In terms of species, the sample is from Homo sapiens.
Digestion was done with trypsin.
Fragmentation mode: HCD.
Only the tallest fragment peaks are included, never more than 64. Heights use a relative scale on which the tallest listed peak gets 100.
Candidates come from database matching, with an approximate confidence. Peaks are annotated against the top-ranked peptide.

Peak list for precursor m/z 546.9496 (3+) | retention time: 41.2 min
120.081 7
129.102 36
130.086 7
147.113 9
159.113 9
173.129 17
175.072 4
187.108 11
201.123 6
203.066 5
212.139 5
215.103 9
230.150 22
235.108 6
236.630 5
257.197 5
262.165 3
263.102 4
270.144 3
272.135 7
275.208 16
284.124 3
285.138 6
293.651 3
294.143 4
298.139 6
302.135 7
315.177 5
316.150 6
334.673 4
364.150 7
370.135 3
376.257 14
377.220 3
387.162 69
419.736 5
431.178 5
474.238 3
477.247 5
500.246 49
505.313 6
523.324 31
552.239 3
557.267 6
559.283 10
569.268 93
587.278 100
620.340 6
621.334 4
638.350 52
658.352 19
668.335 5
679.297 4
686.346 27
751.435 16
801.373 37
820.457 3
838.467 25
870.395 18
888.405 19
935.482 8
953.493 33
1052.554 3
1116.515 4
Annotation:
120.081  Imm-F
129.102  y1-H2O+
130.086  y1-NH3+
147.113  y1+
159.113  internal SV-CO
173.129  internal IS-CO
175.072  internal DS-CO
187.108  internal SV
201.123  internal IS
203.066  internal DS
212.139  internal TK-H2O
215.103  internal VD
230.150  internal TK
235.108  internal DF-CO
257.197  y2-H2O+
262.165  y4++
263.102  internal DF
272.135  b2+
275.208  y2+
284.124  internal SVD-H2O
285.138  b5-H2O++
294.143  b5++
298.139  internal DIS-H2O
302.135  internal SVD
316.150  internal DIS
334.673  b6-H2O++
364.150  internal DFT
370.135  b3-NH3+
376.257  y3+
377.220  internal FTK
387.162  b3+
419.736  y7++
431.178  internal DDIS
477.247  y8++
500.246  b4+
505.313  y4-H2O+
523.324  y4+
559.283  a5+
569.268  b5-H2O+
587.278  b5+
620.340  y5-H2O+
638.350  y5+
658.352  a6+
668.335  b6-H2O+
686.346  b6+
751.435  y6+
801.373  b7+
820.457  y7-H2O+
838.467  y7+
870.395  b8-H2O+
888.405  b8+
935.482  y8-H2O+
953.493  y8+
1052.554  y9+
1116.515  b10+
Proposed sequence: RDDISVDSLDFTKK (prob. 0.99)
Elemental formula: C70H115N19O26; Explained intensity: 96%; Protein match: Serine/threonine-protein phosphatase 2A 55 kDa regulatory subunit B gamma isoform (PPP2R2C, Q9Y2T4); Position in protein: 401-414; Stretches of unproven order: R1-D2